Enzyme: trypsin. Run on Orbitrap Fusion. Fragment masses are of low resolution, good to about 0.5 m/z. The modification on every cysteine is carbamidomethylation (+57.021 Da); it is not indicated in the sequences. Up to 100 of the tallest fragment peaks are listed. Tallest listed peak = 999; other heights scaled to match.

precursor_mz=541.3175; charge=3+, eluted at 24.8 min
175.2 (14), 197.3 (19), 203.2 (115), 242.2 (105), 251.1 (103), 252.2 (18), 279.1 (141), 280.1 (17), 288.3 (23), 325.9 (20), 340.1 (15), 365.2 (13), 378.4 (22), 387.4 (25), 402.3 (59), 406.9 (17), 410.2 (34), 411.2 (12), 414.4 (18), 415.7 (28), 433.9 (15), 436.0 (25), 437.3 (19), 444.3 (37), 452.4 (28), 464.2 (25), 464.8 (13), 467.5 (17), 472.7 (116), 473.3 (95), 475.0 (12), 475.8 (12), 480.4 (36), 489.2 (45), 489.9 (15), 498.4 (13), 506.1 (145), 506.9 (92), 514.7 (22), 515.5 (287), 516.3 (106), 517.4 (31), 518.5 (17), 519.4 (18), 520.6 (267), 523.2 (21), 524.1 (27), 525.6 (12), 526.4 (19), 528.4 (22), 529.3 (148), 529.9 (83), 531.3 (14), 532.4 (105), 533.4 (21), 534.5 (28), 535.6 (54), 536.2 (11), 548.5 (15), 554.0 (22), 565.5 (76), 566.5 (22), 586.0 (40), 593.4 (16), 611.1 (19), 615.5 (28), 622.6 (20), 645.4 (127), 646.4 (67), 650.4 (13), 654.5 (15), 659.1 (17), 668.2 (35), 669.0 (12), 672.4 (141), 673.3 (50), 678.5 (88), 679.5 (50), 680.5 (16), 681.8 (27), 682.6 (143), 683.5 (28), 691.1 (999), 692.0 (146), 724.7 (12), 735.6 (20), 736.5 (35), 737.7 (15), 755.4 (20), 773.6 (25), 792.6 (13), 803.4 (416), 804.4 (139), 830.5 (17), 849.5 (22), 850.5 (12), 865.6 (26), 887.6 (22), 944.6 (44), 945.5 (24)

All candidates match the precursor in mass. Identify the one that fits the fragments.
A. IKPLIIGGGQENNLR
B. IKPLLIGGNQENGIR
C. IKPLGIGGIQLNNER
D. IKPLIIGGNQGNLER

Best fit: A
Ion types: b and y; matched: 30 for A, 22 for B, 18 for C and 21 for D.

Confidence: 99%
What each peak is: {"b2": 242.2, "y2": 288.3, "y3": 402.3, "y8²⁺": 444.3, "b4": 452.4, "y9²⁺": 472.7, "y4": 516.3, "y4 M+1": 517.4, "y10²⁺": 529.3, "b11²⁺": 554.0, "b5": 565.5, "b5 M+1": 566.5, "y11²⁺": 586.0, "y5": 645.4, "y5 M+1": 646.4, "b6": 678.5, "b6 M+1": 679.5, "y13²⁺": 691.1, "y6": 773.6, "b9": 849.5, "b9 M+1": 850.5, "y8": 887.6, "y9": 944.6, "y9 M+1": 945.5}